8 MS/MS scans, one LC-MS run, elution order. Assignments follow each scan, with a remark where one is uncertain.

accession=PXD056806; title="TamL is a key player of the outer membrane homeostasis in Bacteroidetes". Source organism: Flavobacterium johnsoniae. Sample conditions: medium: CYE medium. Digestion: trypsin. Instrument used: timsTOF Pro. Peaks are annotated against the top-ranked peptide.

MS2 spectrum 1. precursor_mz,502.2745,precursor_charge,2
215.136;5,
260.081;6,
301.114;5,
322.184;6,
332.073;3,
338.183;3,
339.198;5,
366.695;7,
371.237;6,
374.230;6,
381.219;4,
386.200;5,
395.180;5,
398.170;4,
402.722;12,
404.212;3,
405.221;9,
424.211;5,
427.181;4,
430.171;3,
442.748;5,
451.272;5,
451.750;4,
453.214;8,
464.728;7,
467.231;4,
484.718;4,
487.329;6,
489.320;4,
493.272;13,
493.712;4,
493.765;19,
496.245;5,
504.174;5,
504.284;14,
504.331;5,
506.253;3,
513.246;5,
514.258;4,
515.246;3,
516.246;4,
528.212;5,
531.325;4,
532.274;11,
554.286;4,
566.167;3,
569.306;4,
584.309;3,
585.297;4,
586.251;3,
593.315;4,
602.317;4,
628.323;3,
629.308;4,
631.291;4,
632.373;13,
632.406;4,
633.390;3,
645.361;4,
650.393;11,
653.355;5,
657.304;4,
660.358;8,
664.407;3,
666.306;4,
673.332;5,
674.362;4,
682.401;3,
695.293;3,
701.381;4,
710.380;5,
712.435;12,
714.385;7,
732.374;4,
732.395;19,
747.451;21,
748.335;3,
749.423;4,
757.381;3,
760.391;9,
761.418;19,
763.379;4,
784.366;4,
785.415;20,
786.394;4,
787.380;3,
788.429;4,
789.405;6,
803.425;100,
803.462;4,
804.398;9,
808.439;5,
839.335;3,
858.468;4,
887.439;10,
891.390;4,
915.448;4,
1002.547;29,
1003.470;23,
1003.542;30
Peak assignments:
- 404.212: y4
- 532.274: y5 +Q
- 645.361: y6 +L
- 732.395: y7 +S
- 366.695: y7++
- 803.425: y8 +A
- 451.750: y9++ +V
- 701.381: b7
- 788.429: b8 +S
- 386.200: y4-H2O
- 514.258: y5-H2O
- 515.246: y5-NH3
- 628.323: y6-NH3
- 714.385: y7-H2O
- 785.415: y8-H2O
- 786.394: y8-NH3
- 442.748: y9-H2O++
- 493.272: prec-H2O++
- 493.765: prec-NH3++
- 1003.542: prec
Match: TVASLQTSS[Dehydrated]K (35%); else TVASLQTS[Dehydrated]SK (35%); else TVASLQT[Dehydrated]SSK (15%)

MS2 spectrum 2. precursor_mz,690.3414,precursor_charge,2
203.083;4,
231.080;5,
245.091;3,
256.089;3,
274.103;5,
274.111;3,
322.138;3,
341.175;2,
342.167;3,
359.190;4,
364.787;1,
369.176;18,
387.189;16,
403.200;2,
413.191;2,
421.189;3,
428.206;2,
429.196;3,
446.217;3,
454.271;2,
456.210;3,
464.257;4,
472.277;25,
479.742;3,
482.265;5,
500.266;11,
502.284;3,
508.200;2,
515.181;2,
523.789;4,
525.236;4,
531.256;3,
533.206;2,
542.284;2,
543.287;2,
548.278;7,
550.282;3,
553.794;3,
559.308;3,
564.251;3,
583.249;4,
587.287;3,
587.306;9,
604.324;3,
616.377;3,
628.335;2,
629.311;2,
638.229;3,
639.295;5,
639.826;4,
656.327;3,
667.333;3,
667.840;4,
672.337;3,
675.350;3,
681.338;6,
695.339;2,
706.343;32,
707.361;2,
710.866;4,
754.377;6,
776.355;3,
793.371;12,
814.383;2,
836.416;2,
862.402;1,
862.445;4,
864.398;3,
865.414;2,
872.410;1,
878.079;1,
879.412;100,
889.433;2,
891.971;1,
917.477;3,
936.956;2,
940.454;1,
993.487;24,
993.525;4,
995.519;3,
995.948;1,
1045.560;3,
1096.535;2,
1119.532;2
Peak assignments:
- 548.278: y5
- 706.343: y7 +GT
- 793.371: y8 +S
- 993.487: y10 +IS
- 553.794: y11++ +L
- 604.324: y12++ +T
- 274.103: b3 +N[Deamidated]GT
- 387.189: b4 +L
- 500.266: b5 +I
- 587.306: b6 +S
- 889.433: b10
- 531.256: y5-NH3
- 776.355: y8-NH3
- 862.402: y9-H2O
- 256.089: b3-H2O
- 369.176: b4-H2O
- 482.265: b5-H2O
- 656.327: b7-H2O
- 814.383: b9-H2O
- 872.410: b10-NH3
- 359.190: a4
- 472.277: a5
- 559.308: a6
- 681.338: prec-H2O++
Match: N[Deamidated]GTLISSGTGQTSR (98%)
Error: -0.4 ppm; Protein: Bifunctional purine biosynthesis protein PurH (purH, A0A1M5GMY3)

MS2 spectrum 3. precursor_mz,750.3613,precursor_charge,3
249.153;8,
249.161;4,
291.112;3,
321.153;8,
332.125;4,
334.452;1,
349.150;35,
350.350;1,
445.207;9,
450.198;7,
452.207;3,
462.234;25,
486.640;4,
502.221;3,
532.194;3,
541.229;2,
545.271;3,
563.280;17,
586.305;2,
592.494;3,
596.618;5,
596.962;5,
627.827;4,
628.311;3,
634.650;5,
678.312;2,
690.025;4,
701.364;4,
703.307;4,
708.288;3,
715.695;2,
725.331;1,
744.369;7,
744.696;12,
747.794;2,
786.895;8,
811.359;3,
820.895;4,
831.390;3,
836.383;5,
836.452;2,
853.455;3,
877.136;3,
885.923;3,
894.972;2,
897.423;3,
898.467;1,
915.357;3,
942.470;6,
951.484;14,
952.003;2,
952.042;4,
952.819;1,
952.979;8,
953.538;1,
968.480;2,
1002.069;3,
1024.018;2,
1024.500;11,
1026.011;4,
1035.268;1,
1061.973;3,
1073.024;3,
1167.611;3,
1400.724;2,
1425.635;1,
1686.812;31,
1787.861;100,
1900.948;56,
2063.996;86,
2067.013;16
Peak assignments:
- 853.455: y7
- 968.480: y8 +D
- 1400.724: y12
- 1686.812: y15 +N[Deamidated]GN
- 1787.861: y16 +T
- 1900.948: y17 +I
- 2063.996: y18 +Y
- 349.150: b3 +NAY
- 462.234: b4 +I
- 563.280: b5 +T
- 678.312: b6 +N[Deamidated]
- 885.923: y16-NH3++
- 942.470: y17-NH3++
- 332.125: b3-NH3
- 445.207: b4-NH3
- 545.271: b5-H2O
- 321.153: a3
- 744.369: prec-H2O+++
- 744.696: prec-NH3+++
Match: NAYITN[Deamidated]GNFSVVDENKHTPK (65%); else NAYITNGN[Deamidated]FSVVDENKHTPK (10%); else something unlisted (25%)

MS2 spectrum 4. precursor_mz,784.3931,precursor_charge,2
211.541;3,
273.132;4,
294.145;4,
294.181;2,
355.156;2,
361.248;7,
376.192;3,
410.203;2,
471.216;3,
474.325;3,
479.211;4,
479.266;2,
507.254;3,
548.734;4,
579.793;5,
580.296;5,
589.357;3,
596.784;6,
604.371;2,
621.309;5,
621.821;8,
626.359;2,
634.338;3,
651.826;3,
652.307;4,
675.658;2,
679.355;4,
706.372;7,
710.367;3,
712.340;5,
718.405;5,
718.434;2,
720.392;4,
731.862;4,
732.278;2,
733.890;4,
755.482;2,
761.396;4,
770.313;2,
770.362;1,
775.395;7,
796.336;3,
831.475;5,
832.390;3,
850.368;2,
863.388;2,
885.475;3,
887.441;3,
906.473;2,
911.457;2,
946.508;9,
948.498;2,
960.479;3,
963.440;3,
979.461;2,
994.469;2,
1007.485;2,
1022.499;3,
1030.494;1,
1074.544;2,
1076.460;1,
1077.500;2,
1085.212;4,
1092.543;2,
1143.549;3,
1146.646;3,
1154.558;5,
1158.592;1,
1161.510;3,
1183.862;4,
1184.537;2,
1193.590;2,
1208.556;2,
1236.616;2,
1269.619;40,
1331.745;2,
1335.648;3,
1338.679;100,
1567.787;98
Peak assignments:
- 361.248: y3 +LTK
- 474.325: y4 +L
- 718.405: y6 +DE
- 831.475: y7 +L
- 946.508: y8 +D
- 1158.592: y10 +PD
- 579.793: y10++
- 621.309: y11++ +T[Dehydrated]
- 1338.679: y12 +P
- 410.203: b5
- 507.254: b6 +P
- 832.390: b9-H2O
- 1076.460: b11-H2O
- 775.395: prec-H2O++
- 1567.787: prec
- 580.296: y10++ M+1
Match: TGAPT[Dehydrated]PDDLDELLTK (85%); else something unlisted (15%)
Error: -3.9 ppm

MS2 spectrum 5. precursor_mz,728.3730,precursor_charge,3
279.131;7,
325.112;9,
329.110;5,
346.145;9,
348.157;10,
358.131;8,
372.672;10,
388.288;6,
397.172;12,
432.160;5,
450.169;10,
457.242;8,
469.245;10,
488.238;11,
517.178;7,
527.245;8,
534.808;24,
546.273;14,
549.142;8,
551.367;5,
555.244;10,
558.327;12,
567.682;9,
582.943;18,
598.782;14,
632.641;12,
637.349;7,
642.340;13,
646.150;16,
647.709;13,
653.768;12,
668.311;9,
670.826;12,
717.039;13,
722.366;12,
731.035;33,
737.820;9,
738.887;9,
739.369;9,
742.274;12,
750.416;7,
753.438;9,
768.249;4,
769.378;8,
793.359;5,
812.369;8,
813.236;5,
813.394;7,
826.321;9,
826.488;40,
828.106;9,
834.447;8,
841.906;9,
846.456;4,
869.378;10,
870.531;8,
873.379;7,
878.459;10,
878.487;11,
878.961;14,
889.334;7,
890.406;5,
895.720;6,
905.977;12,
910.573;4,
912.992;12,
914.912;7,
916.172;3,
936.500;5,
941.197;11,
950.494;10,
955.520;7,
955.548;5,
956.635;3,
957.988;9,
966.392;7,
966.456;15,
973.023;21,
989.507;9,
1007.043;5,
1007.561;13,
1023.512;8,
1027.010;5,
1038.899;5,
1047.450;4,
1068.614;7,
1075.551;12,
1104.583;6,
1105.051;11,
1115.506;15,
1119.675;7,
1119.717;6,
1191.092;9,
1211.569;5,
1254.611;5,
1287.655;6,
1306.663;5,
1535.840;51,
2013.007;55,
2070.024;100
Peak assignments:
- 388.288: y3 +LKK
- 826.488: y7
- 955.520: y8 +E
- 1068.614: y9 +I
- 534.808: y9++
- 1535.840: y13
- 905.977: y16++ +GSM
- 2013.007: y18 +N[Deamidated]S
- 2070.024: y19 +G
- 873.379: b9
- 1115.506: b11 +EI
- 1027.010: y19-NH3++
- 1211.569: b12-NH3
- 722.366: prec-H2O+++
Match: IGN[Deamidated]SGSMPQEIIEGFAYLKK (85%); else something unlisted (15%)
Error: -0.4 ppm; Protein: Fumarate hydratase class II (fumC, A0A1J7CDX7)

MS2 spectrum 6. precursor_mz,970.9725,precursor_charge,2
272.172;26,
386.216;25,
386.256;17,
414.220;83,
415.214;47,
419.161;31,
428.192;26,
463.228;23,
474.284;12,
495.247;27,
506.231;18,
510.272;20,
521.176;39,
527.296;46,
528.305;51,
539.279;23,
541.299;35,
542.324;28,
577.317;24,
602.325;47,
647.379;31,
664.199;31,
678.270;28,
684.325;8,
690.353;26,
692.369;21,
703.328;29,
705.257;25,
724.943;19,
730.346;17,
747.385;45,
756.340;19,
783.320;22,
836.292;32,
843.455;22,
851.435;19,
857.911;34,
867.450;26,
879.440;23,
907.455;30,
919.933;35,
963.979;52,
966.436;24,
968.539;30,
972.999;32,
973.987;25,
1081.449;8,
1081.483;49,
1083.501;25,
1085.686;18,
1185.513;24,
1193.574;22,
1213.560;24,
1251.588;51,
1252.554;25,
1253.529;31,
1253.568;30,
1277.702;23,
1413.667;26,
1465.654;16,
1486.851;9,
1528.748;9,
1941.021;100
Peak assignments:
- 966.436: y8
- 1081.483: y9 +D
- 1251.588: y11 +GL
- 414.220: b3 +NLW
- 527.296: b4 +I
- 690.353: b5 +Y
- 747.385: b6 +G
- 510.272: b4-NH3
- 730.346: b6-NH3
- 843.455: b7-NH3
- 386.216: a3
Match: NLWIYGLDDN[Deamidated]DVFEVK (50%); else something unlisted (50%)

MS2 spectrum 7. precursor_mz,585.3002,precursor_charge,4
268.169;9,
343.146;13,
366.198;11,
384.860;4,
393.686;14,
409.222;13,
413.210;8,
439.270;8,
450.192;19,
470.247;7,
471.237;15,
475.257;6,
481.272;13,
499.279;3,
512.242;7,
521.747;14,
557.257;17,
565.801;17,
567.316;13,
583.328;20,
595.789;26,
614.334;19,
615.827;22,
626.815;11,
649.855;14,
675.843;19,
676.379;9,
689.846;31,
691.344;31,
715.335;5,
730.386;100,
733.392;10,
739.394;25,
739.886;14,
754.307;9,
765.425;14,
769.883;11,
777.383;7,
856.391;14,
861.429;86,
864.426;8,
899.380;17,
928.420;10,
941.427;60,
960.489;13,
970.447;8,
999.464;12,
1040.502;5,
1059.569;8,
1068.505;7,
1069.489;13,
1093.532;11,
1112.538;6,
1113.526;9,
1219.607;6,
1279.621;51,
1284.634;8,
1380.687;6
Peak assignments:
- 413.210: y3 +EHK
- 583.328: y5 +LG
- 730.386: y6 +F
- 861.429: y7 +M
- 960.489: y8 +V
- 1059.569: y9 +V
- 565.801: y10++ +A
- 614.334: y11++ +P
- 649.855: y12++ +A
- 941.427: b9
- 1040.502: b10 +V
- 1279.621: b13 +APA
- 1093.532: b11-H2O
Match: SVGQITAFDVAPAVVMFLGEHK with a sodium ion in place of a proton (+21.982 Da); the site is not settled (40%); else something unlisted (60%)

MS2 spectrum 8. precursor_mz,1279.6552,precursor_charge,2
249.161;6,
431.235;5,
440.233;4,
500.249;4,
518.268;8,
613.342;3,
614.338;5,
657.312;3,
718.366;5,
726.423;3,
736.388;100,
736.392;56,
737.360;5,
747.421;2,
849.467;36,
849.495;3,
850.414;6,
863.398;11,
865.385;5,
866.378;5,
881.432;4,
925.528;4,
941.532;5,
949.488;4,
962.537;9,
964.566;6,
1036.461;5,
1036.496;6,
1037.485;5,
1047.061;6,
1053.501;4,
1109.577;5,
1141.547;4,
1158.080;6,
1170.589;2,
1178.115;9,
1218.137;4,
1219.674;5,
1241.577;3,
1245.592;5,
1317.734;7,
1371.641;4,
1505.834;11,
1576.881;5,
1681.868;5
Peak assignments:
- 736.388: y7
- 849.467: y8 +I
- 962.537: y9 +I
- 1317.734: y13
- 1505.834: y15 +ST
- 1576.881: y16 +A
- 881.432: b7
- 1053.501: b9 +TA
- 1241.577: b11 +ST
- 718.366: y7-H2O
- 863.398: b7-H2O
- 1036.461: b9-NH3
Match: NTYFNQITASTQGGLIIPGIYSLS (90%)
Error: -4.1 ppm; Protein: SusC-like TonB-dependent receptor (Fjoh_0403, A5FMY7)